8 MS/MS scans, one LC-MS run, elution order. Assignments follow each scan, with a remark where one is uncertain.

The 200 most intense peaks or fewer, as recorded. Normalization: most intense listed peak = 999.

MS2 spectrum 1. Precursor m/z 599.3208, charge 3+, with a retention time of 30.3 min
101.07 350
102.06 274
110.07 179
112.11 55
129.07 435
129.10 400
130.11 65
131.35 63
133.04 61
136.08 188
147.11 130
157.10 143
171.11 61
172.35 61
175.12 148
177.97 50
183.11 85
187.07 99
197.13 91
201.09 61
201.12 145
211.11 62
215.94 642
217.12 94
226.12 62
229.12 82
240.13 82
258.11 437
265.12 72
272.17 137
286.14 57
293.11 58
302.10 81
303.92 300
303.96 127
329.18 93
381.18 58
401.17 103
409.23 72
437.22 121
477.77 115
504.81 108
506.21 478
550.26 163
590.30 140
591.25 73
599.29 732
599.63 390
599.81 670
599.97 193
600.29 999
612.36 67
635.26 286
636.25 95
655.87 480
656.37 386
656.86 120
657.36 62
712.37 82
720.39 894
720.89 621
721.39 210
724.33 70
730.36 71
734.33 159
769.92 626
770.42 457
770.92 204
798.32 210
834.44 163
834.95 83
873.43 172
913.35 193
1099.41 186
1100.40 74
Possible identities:
* GAEVESSQPLRNPQRK 0.90
Modifications: none | Explained intensity: 39% | Protein: Cation-independent mannose-6-phosphate receptor (Igf2r, Q07113) | Organism: Mus musculus | Measured neutral mass: 1794.941 Da
Marked peaks: y1 = 147.11, y8++ = 504.81, y11++ = 655.87, y12++ = 720.39, y13++ = 769.92, y14++ = 834.44, b2 = 129.07, b3 = 258.11, y1-H2O = 129.10, a2 = 101.07, Imm-E = 102.06, y1-H2O 13C = 130.11, y11++ 13C = 656.37, y12++ 13C = 720.89, y12++ 13C2 = 721.39, y13++ 13C = 770.42, y13++ 13C2 = 770.92
Likely co-fragmented peptide: VGEDYEGGGC(cam)R, 2+, precursor 599.74. Ions: b2 = 157.10, y1 = 175.12, b3 = 286.14, b4 = 401.17, y5 = 506.21, y6 = 635.26, y7 = 798.32, y8 = 913.35, y10 = 1099.41

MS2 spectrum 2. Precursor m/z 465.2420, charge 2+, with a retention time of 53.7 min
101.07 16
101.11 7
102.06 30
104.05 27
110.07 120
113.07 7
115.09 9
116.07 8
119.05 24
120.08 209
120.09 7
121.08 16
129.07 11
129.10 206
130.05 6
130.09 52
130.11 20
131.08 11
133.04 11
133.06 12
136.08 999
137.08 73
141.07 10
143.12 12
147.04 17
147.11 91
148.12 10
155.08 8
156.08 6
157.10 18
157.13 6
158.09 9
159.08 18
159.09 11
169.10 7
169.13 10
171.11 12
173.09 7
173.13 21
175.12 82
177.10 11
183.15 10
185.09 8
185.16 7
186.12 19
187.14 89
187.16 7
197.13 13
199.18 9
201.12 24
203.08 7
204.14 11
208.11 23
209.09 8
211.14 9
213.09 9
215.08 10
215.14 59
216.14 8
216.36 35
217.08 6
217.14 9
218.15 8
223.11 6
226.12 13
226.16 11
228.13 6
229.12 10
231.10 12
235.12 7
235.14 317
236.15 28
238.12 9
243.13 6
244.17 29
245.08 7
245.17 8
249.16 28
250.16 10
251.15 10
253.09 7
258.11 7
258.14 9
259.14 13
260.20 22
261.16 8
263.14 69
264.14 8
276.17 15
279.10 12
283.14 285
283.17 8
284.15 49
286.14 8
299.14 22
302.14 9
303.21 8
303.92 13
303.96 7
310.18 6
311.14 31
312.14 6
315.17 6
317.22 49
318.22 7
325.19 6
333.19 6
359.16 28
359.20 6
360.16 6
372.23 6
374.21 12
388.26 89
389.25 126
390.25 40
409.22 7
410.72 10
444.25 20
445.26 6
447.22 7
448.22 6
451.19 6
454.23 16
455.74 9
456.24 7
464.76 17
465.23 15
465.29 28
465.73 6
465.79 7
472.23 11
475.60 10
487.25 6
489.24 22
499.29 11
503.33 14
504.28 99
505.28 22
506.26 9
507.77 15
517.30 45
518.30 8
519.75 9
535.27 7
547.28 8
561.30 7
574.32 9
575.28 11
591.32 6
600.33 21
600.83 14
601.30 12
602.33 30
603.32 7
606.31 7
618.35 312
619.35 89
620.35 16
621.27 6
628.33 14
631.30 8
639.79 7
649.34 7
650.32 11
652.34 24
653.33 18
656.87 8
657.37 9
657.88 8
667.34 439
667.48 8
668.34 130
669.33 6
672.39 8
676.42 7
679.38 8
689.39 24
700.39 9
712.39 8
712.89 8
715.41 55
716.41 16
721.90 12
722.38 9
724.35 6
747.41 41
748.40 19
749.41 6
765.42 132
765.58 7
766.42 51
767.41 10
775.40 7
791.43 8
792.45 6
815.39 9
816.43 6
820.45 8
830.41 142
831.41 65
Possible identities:
* VYYDLTR 0.95
Modifications: none | Explained intensity: 43% | Protein: 2-oxoglutarate dehydrogenase complex component E1 (Ogdh, Q60597) | Organism: Mus musculus | Measured neutral mass: 928.469 Da
Marked peaks: y1 = 175.12, y2 = 276.17, y3 = 389.25, y4 = 504.28, y5 = 667.34, y6 = 830.41, b2 = 263.14, y1-NH3 = 158.09, y2-NH3 = 259.14, y3-NH3 = 372.23, y4-NH3 = 487.25, y5-H2O = 649.34, y5-NH3 = 650.32, a2 = 235.14, int LT-CO = 187.14, int LT-H2O = 197.13, int DL-CO = 201.12, int LT = 215.14, int DL = 229.12, int YD = 279.10, Imm-Y = 136.08, Imm-Y 13C = 137.08, a2 13C = 236.15, b2 13C = 264.14, y5 13C = 668.34, y6 13C = 831.41

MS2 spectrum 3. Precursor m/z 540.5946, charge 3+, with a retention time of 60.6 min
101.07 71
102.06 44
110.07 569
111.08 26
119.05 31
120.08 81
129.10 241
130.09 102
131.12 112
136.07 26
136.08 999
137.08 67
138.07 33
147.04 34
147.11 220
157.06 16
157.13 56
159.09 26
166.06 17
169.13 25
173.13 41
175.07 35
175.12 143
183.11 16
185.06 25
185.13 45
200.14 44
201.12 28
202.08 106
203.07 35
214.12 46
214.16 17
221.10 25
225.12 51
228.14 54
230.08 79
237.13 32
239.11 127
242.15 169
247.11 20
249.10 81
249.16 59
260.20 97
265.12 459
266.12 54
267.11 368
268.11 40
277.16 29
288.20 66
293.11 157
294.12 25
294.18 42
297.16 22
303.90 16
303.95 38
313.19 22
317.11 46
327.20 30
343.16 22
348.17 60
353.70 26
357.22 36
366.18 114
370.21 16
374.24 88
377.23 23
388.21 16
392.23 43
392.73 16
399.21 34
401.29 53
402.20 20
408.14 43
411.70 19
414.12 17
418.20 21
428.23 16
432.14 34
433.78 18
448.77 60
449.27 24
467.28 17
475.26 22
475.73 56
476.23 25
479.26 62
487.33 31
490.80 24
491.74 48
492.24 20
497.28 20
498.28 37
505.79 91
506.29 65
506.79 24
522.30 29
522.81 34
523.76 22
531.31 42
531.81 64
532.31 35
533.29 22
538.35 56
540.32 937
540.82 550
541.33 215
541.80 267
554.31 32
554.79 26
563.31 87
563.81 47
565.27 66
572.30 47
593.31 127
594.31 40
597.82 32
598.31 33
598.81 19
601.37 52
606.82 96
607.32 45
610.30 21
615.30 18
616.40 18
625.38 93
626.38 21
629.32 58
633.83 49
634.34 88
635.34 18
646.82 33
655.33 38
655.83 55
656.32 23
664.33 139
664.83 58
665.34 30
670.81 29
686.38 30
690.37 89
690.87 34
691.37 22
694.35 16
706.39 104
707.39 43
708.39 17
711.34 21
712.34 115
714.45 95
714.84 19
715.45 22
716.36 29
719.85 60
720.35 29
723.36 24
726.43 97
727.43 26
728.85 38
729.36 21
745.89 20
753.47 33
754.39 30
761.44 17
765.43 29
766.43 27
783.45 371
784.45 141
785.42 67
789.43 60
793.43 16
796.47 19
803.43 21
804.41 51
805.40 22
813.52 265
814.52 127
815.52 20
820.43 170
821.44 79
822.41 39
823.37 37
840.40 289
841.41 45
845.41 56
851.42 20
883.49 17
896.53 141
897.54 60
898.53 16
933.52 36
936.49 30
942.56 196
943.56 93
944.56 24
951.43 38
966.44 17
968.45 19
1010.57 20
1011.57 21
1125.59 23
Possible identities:
* YEDLNTKYLEM(ox)GK 0.45
* none of these 0.55
Measured neutral mass: 1618.762 Da
Marked peaks: y1 = 147.11, y5++ = 297.16, y10++ = 606.82, y11++ = 664.33, y12++ = 728.85, b2 = 293.11, b3 = 408.14, y1-H2O = 129.10, y1-NH3 = 130.09, y10-H2O++ = 597.82, y10-NH3++ = 598.31, y11-H2O++ = 655.33, y11-NH3++ = 655.83, y12-H2O++ = 719.85, a2 = 265.12, int DLN = 343.16, Imm-E = 102.06, Imm-Y = 136.08, Imm-Y 13C = 137.08, a2 13C = 266.12, b2 13C = 294.12, y10-NH3++ 13C = 598.81, y10++ 13C = 607.32, y11-NH3++ 13C = 656.32, y11++ 13C = 664.83, y11++ 13C2 = 665.34, y12-H2O++ 13C = 720.35, y12++ 13C = 729.36
Likely co-fragmented peptide: HEVININLK, 2+, precursor 540.31. Ions: y2 = 260.20, b2 = 267.11, b3 = 366.18, y3 = 374.24, b4 = 479.26, y4 = 487.33, b5 = 593.31, y5 = 601.37, b6 = 706.39, y6 = 714.45, y7 = 813.52, b7 = 820.43, b8 = 933.52, y8 = 942.56

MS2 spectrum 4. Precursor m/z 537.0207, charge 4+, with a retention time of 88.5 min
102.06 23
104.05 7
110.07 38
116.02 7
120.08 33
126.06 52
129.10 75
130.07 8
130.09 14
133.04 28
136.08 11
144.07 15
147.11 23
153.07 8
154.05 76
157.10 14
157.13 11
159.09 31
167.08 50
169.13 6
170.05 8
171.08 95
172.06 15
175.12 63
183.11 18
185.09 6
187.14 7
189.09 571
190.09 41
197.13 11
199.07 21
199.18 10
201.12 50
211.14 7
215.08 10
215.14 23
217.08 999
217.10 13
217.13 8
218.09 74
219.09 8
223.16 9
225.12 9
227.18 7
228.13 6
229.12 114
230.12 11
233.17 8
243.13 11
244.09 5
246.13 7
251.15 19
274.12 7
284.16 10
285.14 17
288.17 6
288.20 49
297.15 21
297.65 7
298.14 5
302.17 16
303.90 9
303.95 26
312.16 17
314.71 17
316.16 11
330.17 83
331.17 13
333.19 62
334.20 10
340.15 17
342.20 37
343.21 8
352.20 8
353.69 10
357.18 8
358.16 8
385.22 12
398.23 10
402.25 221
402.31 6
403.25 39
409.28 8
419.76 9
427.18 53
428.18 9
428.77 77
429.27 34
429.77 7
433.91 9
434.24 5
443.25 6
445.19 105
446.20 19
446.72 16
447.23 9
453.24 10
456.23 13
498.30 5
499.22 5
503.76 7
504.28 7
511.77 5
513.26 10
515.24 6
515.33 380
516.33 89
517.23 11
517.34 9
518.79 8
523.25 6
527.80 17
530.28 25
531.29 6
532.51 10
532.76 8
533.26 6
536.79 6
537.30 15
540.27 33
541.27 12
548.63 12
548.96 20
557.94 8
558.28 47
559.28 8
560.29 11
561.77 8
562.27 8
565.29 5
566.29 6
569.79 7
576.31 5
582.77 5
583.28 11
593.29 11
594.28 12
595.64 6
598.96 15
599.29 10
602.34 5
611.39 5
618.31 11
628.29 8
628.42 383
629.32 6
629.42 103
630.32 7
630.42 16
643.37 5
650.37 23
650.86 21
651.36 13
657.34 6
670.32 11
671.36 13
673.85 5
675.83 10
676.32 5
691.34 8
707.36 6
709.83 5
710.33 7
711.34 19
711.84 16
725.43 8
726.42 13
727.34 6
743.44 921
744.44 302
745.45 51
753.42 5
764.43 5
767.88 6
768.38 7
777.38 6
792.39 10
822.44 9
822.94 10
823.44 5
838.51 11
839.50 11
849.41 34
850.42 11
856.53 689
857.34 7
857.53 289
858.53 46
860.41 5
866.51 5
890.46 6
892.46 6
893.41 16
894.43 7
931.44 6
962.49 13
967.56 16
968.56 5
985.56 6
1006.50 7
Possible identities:
* QMTLHIADLC(cam)LGTDKDWK 0.90
Modifications: carbamidomethylation on C10 | Explained intensity: 8% | Protein: Unconventional myosin-VIIb (Myo7b, Q99MZ6) | Organism: Mus musculus | Measured neutral mass: 2144.054 Da
Marked peaks: y1 = 147.11, y2 = 333.19, y4 = 576.31, y5 = 691.34, y6 = 792.39, y7 = 849.41, y8 = 962.49, y9++ = 561.77, y10++ = 618.31, y11++ = 675.83, y12++ = 711.34, y13++ = 767.88, y14+++ = 557.94, y15+++ = 595.64, y16+++ = 629.32, y1-H2O = 129.10, y1-NH3 = 130.09, y2-NH3 = 316.16, b5-H2O = 593.29, b5-NH3 = 594.28, b5-H2O++ = 297.15, b6-NH3 = 707.36, b6-H2O++ = 353.69, b8-NH3 = 893.41, b8-H2O++ = 446.72, b9-NH3 = 1006.50, b10-H2O++ = 583.28, precursor-H2O++++ = 532.51, precursor-NH3++++ = 532.76, Imm-M = 104.05, Imm-H = 110.07, Imm-C(cam) = 133.04, Imm-W = 159.09, b5-H2O++ 13C = 297.65, y2 13C = 334.20, b8-H2O++ 13C = 447.23, y9++ 13C = 562.27, y12++ 13C = 711.84, y13++ 13C = 768.38, y7 13C = 850.42

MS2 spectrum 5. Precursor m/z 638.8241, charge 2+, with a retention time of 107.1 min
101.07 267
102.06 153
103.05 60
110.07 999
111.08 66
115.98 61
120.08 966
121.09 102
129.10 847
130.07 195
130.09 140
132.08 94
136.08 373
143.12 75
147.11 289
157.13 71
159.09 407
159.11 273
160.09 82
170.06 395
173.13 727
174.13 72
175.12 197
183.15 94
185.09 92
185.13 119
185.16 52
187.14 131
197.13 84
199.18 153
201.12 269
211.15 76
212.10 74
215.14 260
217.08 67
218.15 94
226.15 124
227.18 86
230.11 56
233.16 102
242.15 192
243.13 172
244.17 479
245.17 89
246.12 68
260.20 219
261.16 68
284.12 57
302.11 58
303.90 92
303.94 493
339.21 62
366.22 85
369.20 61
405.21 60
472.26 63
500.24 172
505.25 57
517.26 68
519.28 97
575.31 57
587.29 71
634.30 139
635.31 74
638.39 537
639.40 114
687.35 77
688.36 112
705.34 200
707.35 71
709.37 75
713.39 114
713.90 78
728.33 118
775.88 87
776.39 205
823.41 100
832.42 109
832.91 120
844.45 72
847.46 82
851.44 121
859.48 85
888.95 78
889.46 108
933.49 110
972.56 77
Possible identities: unassigned
Measured neutral mass: 1275.634 Da

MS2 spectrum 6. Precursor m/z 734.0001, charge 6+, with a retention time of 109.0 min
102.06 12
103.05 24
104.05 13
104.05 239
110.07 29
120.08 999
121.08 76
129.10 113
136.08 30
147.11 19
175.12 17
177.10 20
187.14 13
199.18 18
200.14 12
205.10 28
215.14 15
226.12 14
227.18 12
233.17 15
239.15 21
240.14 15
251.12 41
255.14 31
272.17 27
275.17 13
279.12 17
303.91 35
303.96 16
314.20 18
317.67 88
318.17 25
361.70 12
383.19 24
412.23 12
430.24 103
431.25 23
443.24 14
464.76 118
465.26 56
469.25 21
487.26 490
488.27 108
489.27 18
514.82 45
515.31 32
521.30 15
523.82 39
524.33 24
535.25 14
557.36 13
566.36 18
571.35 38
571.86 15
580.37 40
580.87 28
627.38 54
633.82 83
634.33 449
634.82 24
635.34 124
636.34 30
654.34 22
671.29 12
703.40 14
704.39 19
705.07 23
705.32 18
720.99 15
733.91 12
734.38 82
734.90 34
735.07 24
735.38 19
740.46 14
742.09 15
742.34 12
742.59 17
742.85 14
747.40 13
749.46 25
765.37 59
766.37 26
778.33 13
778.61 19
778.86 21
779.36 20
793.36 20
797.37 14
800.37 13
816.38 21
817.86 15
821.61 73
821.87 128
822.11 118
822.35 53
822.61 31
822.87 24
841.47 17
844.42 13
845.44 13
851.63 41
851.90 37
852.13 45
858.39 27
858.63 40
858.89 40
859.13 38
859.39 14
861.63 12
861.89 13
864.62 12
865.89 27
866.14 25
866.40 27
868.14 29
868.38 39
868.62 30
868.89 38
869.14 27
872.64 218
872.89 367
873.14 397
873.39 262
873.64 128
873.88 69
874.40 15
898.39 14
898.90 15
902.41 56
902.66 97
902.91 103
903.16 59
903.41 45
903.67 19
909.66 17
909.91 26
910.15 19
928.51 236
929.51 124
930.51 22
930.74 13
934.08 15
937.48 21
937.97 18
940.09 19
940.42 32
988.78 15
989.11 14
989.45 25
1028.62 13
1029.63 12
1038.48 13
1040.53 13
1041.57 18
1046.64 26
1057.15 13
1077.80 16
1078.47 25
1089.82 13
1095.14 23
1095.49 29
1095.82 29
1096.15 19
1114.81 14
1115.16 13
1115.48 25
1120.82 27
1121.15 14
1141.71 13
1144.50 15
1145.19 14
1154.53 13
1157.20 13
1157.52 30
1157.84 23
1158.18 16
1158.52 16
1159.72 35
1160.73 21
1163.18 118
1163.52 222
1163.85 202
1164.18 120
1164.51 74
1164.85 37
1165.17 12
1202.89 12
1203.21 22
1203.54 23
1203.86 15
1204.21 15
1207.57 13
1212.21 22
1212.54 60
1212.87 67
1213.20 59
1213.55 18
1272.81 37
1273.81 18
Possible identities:
* KQYDTYGEEGLKDGHQSSHGDIFSHFFGDFGFMFGGTPR 0.90
Modifications: none | Explained intensity: 42% | Protein: DnaJ homolog subfamily B member 11 (Dnajb11, Q99KV1) | Organism: Mus musculus | Measured neutral mass: 4397.957 Da
Marked peaks: y1 = 175.12, y2 = 272.17, y4 = 430.24, y5 = 487.26, y6 = 634.33, y6++ = 317.67, y7 = 765.37, y7++ = 383.19, b4 = 535.25, b19+++ = 720.99, b26+++ = 988.78, b29+++ = 1095.14, b31+++ = 1163.18, b32+++ = 1212.21, y2-NH3 = 255.14, y4-H2O = 412.23, y5-H2O = 469.25, b2-H2O = 239.15, b2-NH3 = 240.14, int FG-CO = 177.10, int FG = 205.10, int FM-CO = 251.12, int FM = 279.12, Imm-E = 102.06, Imm-M = 104.05, Imm-H = 110.07, Imm-F = 120.08, Imm-Y = 136.08, Imm-F 13C = 121.08, y6++ 13C = 318.17, y4 13C = 431.25, y5 13C = 488.27, y5 13C2 = 489.27, y6 13C = 635.34, y6 13C2 = 636.34, y7 13C = 766.37, b26+++ 13C = 989.11, b26+++ 13C2 = 989.45, b31+++ 13C = 1163.52, b31+++ 13C2 = 1163.85, b31+++ 13C3 = 1164.18, b32+++ 13C = 1212.54, b32+++ 13C2 = 1212.87, b32+++ 13C3 = 1213.20

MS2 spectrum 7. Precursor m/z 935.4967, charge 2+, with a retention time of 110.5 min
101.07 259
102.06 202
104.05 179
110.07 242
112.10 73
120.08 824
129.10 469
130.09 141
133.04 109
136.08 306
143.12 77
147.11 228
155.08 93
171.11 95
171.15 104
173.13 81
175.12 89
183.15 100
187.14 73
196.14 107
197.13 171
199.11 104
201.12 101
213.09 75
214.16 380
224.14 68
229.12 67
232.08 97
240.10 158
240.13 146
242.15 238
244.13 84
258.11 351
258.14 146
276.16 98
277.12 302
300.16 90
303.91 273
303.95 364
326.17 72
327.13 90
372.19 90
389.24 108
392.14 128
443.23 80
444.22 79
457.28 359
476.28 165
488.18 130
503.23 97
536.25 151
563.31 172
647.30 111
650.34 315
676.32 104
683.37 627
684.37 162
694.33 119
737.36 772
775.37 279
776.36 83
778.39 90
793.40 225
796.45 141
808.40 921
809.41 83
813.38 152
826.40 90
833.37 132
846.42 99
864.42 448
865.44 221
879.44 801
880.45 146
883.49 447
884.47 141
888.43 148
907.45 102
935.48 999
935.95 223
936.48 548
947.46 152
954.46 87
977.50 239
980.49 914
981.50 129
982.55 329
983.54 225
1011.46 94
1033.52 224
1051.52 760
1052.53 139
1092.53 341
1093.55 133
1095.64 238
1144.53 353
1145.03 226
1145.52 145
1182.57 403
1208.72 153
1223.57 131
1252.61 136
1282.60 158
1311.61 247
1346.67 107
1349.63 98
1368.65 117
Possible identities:
* AC(cam)EGLMLLVSLPEPAAAK 0.99
Modifications: carbamidomethylation on C2 | Explained intensity: 18% | Protein: FHF complex subunit HOOK interacting protein 2A (Fhip2a, Q8CDM8) | Organism: Mus musculus | Measured neutral mass: 1868.979 Da
Marked peaks: y1 = 147.11, y5 = 457.28, y7 = 683.37, y8 = 796.45, y9 = 883.49, y10 = 982.55, y11 = 1095.64, y12 = 1208.72, b2 = 232.08, b8 = 888.43, y1-H2O = 129.10, y1-NH3 = 130.09, y2-NH3 = 201.12, Imm-E = 102.06, Imm-M = 104.05, Imm-C(cam) = 133.04, y7 13C = 684.37, y10 13C = 983.54
Likely co-fragmented peptide: EKLC(cam)YVALDFEQEMATAASSSSLEK, 3+, precursor 936.44. Ions: b2 = 258.14, y2 = 276.16, y3 = 389.24, y6 = 650.34, y7 = 737.36, y8 = 808.40, b7 = 864.42, y9 = 879.44, b8 = 977.50, y10 = 980.49, y11 = 1051.52, b9 = 1092.53, y12 = 1182.57, y13 = 1311.61, b11 = 1368.65

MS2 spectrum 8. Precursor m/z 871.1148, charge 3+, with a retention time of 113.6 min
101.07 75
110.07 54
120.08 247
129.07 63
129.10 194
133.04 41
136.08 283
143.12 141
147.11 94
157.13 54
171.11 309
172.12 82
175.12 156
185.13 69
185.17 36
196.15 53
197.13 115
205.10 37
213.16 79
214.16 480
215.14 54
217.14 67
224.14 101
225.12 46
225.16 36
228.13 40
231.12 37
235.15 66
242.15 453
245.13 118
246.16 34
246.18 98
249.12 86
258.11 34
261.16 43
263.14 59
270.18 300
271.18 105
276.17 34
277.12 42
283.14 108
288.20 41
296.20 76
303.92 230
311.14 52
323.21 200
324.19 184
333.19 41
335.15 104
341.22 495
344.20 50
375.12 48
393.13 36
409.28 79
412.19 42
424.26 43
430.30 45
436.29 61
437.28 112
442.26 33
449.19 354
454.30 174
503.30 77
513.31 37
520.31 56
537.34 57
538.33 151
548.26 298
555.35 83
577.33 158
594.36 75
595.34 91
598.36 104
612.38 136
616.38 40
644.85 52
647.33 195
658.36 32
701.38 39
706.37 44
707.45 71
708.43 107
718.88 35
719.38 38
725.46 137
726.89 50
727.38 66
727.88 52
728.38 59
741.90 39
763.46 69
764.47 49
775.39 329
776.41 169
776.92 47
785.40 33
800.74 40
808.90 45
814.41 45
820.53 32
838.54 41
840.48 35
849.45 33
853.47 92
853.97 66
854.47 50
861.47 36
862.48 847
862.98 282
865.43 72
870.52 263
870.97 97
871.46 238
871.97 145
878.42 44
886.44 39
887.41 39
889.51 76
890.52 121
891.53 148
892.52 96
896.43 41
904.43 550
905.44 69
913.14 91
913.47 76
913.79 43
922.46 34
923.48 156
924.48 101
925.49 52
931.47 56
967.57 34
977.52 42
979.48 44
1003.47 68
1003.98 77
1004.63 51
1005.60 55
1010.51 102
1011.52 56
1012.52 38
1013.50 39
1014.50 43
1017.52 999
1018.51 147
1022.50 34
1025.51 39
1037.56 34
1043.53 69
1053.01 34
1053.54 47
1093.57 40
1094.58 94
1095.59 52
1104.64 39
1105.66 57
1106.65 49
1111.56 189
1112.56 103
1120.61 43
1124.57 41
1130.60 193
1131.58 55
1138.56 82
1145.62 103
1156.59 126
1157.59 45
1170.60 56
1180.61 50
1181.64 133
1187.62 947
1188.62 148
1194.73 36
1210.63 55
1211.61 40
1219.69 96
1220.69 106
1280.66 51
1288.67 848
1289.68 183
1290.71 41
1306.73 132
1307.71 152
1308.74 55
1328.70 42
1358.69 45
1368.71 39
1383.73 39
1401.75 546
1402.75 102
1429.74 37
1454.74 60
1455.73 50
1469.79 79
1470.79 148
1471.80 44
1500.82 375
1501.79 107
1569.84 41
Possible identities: no peptide assigned
Measured neutral mass: 2610.323 Da
Part of the spectrum fits: QIVLTGILEQVVNC(cam)R, 2+, precursor 871.49. Ions: y1 = 175.12, b2 = 242.15, y2 = 335.15, b3 = 341.22, y3 = 449.19, b4 = 454.30, y4 = 548.26, b5 = 555.35, y5 = 647.33, b7 = 725.46, y6 = 775.39, b8 = 838.54, y7 = 904.43, y8 = 1017.52, y9 = 1130.60, y10 = 1187.62, y11 = 1288.67, y12 = 1401.75, y13 = 1500.82

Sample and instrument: Origin (species): Mus musculus. Recorded for this sample: genotype: wild type; health: healthy. Cleaved with trypsin. How were the spectra acquired? On Q Exactive HF-X, using HCD.